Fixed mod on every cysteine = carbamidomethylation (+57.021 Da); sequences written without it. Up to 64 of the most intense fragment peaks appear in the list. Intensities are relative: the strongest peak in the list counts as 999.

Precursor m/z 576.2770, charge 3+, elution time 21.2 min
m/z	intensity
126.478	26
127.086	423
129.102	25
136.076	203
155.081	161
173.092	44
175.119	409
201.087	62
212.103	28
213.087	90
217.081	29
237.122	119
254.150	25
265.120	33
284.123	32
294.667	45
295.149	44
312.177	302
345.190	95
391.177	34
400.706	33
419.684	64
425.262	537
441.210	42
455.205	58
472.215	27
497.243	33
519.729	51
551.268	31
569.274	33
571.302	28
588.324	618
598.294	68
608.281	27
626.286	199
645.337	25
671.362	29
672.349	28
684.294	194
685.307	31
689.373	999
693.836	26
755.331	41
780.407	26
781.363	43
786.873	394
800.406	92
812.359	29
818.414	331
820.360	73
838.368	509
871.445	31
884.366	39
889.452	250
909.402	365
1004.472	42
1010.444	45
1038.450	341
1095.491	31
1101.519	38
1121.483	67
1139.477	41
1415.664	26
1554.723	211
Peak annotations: 175.119 (y1 +R), 312.177 (y2 +H), 425.262 (y3 +L), 588.324 (y4 +Y), 294.667 (y4++), 689.373 (y5 +T), 345.190 (y5++), 818.414 (y6 +E), 889.452 (y7 +A), 1004.472 (y8 +D), 1101.519 (y9 +P), 551.268 (y9++), 693.836 (y11++ +RE), 786.873 (y13++ +GE), 155.081 (b2 +GP), 212.103 (b3 +G), 497.243 (b5 +ER), 626.286 (b6 +E), 838.368 (b8 +PD), 419.684 (b8++), 909.402 (b9 +A), 455.205 (b9++), 1038.450 (b10 +E), 519.729 (b10++), 1139.477 (b11 +T), 1415.664 (b13 +YL), 295.149 (y2-NH3), 571.302 (y4-NH3), 671.362 (y5-H2O), 672.349 (y5-NH3), 800.406 (y6-H2O), 400.706 (y6-H2O++), 871.445 (y7-H2O), 1554.723 (y13-H2O), 608.281 (b6-H2O), 820.360 (b8-H2O), 1121.483 (b11-H2O), 127.086 (a2), 598.294 (a6), 173.092 (internal-AE-CO), 201.087 (internal-AE), 213.087 (internal-PD), 237.122 (internal-TY-CO), 265.120 (internal-TY), 284.123 (internal-PGE), 472.215 (internal-GERE), 136.076 (immonium Y)
Peptide call: GPGEREPDAETYLHR
Reliability: confident, 99%
Mods: none
Formula: C73H111N23O26
Calculated mass: 1725.8071 Da
Precursor error: +1.2 ppm
Backbone bonds with an ion: 13 of 14
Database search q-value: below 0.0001
Protein: RNA helicase (SMACR_03227, A0A8S8ZZ79)
Residues: 395-409
Order taken from the database: G1-P2

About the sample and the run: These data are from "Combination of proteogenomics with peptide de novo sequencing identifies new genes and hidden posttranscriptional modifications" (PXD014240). Sample from Sordaria macrospora. The sample: strain: R19027 (wild type); genotype: wild type; genome: PRJNA391581; material: mycelium; time: 7 days; medium: BMM liquid medium; method: trypsin digestion, pH 8. Protease: trypsin.